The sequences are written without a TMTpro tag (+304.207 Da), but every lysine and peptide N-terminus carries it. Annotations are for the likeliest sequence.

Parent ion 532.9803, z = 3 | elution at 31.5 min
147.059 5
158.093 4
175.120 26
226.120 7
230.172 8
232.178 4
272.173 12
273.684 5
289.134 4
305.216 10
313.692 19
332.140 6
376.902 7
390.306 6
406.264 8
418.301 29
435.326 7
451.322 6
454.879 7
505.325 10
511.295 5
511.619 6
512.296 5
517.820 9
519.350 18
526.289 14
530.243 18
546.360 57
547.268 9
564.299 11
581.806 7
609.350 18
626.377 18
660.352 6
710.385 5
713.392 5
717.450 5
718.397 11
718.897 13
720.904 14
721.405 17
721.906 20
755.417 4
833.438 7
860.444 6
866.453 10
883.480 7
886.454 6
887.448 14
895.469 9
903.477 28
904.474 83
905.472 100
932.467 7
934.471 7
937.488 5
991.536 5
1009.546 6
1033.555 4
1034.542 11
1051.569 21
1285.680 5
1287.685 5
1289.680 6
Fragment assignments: y(1) (175.12) | y(2) (272.17) | y(5) (626.38) | y(5)²⁺ (313.69) | y(6) (755.42) | y(8) (883.48) | y(10) (1051.57) | y(10)²⁺ (526.29) | b(1) (418.30) | b(2) (546.36) | y(1)-NH3 (158.09) | y(4)-NH3 (512.30) | y(5)-NH3 (609.35) | y(8)-NH3 (866.45) | y(9)-NH3 (937.49) | y(10)-H2O (1033.56) | y(10)-NH3 (1034.54) | y(11)-NH3²⁺ (581.81) | a(1) (390.31) | internal-PAG (226.12) | intact tag (305.22)
Putative IDs:
1. LQPAGAEPTRPR (99%)
Molecular formula: C63[13C]7H118N20[15N]2O20; Calculated mass: 1595.9068 Da; Matched intensity: 35%; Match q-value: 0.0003; From protein: Elongin-A (Eloa, Q8CB77); Protein's organism: Mus musculus

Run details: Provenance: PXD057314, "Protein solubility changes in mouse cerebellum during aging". The sample under study is from Mus musculus. Tissue fractions separated on short gels, in-gel trypsin digestion, TMT 18-plex labelling, pooling, basic pH RP offline fractionation, then nano C18 RP LC-MS/MS (90 min) on Orbitrap Exploris 480 in data-dependent HCD mode. Peptides were produced with trypsin as the protease. MS2 spectra: HCD, acquired on Orbitrap Exploris 480.